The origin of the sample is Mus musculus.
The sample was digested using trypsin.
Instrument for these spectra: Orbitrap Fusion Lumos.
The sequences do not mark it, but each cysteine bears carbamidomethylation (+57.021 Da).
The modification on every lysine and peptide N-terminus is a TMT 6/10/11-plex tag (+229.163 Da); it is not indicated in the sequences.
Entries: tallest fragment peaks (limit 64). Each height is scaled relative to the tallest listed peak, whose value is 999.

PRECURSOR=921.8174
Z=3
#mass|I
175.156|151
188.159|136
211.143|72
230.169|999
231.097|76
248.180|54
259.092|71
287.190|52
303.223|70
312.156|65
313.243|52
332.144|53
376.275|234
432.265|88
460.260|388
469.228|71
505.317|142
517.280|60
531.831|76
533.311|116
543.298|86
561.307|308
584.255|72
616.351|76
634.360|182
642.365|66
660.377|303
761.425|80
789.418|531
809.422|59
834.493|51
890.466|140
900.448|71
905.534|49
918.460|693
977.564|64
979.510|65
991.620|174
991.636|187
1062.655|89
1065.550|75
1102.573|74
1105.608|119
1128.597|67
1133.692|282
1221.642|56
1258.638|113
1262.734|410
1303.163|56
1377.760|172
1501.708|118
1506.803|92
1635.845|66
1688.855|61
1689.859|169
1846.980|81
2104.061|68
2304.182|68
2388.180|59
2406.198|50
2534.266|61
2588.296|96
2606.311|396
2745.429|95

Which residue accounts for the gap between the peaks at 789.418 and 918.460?
Spacing 129.042 -> glutamate (E), residue mass 129.043.

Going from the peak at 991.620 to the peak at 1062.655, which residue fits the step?
The peaks are 71.035 apart, matching alanine (A) with residue mass 71.037.

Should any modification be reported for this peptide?
No modification to report.

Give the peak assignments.
m/z 376.28: y1
m/z 505.32: y2
m/z 634.36: y3
m/z 991.62: y4
m/z 1062.66: y5
m/z 531.83: y5 2+
m/z 1133.69: y6
m/z 1262.73: y7
m/z 1377.76: y8
m/z 1506.80: y9
m/z 1635.85: y10
m/z 2104.06: y14
m/z 2304.18: y16
m/z 460.26: b2
m/z 561.31: b3
m/z 660.38: b4
m/z 789.42: b5
m/z 918.46: b6
m/z 1128.60: b8
m/z 1501.71: b11
m/z 1065.55: b15 2+
m/z 2388.18: b17
m/z 616.35: y3-H2O
m/z 809.42: y10-H2O 2+
m/z 979.51: y13-NH3 2+
m/z 543.30: b3-H2O
m/z 642.37: b4-H2O
m/z 900.45: b6-H2O
m/z 303.22: a1
m/z 432.27: a2
m/z 533.31: a3
m/z 761.43: a5
m/z 890.47: a6
m/z 211.14: internal-PL
m/z 231.10: internal-ET
m/z 259.09: internal-EE
m/z 469.23: internal-EEPL
m/z 584.26: internal-PLEED
m/z 230.17: tag ion

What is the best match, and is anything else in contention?
TETVEEPLEEDEAAKEEK
ID confidence: 0.99
Also possible: n/a